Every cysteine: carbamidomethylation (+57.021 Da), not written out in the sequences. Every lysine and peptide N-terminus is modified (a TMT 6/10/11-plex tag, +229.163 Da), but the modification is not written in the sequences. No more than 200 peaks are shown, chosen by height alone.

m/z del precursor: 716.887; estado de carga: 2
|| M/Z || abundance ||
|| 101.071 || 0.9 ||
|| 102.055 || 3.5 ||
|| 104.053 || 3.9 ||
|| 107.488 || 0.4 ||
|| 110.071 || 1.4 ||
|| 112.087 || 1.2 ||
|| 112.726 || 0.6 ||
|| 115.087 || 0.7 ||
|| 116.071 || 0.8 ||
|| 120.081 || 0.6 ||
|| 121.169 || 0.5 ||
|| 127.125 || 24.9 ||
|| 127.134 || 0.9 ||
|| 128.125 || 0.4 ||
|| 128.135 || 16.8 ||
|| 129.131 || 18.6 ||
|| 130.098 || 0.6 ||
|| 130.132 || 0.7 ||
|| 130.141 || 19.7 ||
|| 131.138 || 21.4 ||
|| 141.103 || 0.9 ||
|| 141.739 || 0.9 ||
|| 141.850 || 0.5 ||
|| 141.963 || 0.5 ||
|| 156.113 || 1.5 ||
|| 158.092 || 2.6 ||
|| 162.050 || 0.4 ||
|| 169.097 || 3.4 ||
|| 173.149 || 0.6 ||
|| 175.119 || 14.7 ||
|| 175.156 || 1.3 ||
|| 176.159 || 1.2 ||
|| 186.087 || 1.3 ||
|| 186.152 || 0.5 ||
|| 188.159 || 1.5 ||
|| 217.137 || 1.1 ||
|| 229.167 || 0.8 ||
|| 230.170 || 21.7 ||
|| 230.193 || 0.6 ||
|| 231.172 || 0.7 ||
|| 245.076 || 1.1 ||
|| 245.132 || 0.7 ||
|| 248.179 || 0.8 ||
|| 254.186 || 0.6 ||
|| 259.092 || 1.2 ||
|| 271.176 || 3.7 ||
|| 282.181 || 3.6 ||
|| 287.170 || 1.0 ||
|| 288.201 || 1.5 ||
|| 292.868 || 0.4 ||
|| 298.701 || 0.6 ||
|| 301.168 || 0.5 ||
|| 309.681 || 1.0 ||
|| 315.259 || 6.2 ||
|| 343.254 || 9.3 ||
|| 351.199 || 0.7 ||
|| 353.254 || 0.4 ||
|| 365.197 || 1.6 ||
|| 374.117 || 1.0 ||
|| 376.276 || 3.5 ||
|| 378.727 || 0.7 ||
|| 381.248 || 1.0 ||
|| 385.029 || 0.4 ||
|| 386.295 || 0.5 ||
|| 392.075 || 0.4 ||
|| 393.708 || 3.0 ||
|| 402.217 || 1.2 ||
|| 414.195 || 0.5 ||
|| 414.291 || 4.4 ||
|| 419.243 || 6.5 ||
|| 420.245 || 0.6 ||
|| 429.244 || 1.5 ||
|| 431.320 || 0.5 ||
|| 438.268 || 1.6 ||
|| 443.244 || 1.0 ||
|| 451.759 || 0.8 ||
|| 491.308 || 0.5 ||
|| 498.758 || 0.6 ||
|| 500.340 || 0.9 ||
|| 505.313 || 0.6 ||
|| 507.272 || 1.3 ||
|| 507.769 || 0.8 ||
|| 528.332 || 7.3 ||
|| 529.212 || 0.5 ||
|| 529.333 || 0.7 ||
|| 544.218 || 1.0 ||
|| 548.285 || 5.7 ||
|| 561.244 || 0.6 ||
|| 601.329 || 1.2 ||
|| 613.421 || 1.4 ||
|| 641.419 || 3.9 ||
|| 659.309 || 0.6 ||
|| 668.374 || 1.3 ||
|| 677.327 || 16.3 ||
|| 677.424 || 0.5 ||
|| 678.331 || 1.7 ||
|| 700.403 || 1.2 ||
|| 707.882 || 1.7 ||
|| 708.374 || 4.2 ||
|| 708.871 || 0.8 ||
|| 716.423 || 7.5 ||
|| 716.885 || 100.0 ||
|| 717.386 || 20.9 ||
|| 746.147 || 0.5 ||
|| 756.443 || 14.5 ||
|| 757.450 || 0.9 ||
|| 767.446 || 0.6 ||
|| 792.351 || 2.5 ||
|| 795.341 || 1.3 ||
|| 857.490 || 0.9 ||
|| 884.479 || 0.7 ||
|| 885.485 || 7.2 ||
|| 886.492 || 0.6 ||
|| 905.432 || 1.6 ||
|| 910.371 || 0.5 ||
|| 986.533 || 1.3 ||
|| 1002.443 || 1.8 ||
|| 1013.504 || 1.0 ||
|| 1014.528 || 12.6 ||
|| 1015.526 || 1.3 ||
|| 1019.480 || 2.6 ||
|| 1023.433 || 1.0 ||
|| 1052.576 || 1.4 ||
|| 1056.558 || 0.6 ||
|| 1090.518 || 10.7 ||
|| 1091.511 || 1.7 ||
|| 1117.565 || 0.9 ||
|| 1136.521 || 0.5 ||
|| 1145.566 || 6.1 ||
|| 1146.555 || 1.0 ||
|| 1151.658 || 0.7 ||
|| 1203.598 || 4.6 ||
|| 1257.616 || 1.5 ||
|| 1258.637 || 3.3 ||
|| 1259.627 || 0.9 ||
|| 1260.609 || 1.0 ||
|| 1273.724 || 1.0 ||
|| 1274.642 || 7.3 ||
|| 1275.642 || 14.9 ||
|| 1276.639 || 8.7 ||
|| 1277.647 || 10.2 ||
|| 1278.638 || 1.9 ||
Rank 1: LANIDEEMLR [firm]
PTMs: only the fixed ones
Formula: C58[13C]4H106N15[15N]O20S
Monoisotopic mass: 1431.7595 Da
Matched intensity: 76%
Source protein: Arginine--tRNA ligase, cytoplasmic (RARS, A0A8V0XY40)
Residues: 566-575
Species: Gallus gallus
Precursor neutral mass: 1431.759 Da
Residues the ladder does not order: none
Peak identities: 175.119: y1; 288.201: y2; 419.243: y3; 548.285: y4; 677.327: y5; 792.351: y6; 905.432: y7; 1019.480: y8; 1090.518: y9; 343.254: b1; 414.291: b2; 528.332: b3; 641.419: b4; 756.443: b5; 885.485: b6; 1014.528: b7; 1145.566: b8; 158.092: y1-NH3; 271.176: y2-NH3; 402.217: y3-NH3; 315.259: a1; 386.295: a2; 500.340: a3; 613.421: a4; 857.490: a6; 986.533: a7; 707.882: precursor-H2O(2+); 708.374: precursor-NH3(2+); 716.885: precursor(2+); 186.087: internal AN; 217.137: internal ML-CO; 245.076: internal DE; 245.132: internal ML; 259.092: internal EE; 374.117: internal DEE; 414.195: internal ANID; 102.055: imm E; 104.053: imm M; 112.087: imm R-NH3; 230.170: tag ion; 127.125: tag reporter; 127.134: tag reporter; 128.125: tag reporter; 128.135: tag reporter; 129.131: tag reporter; 130.132: tag reporter; 130.141: tag reporter; 131.138: tag reporter; 231.172: tag ion iso1; 420.245: y3 iso1; 529.333: b3 iso1; 678.331: y5 iso1; 708.871: precursor-NH3(2+) iso1; 717.386: precursor(2+) iso1; 757.450: b5 iso1; 886.492: b6 iso1; 1015.526: b7 iso1

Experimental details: Derived from Gallus gallus. Experimental condition: strain: specific-pathogen-free chicken; material: bursa of Fabricius; fraction: 5. Proteins were proteolysed with trypsin. The peptide ions were fragmented by HCD; the mass spectrometer was Q Exactive Plus.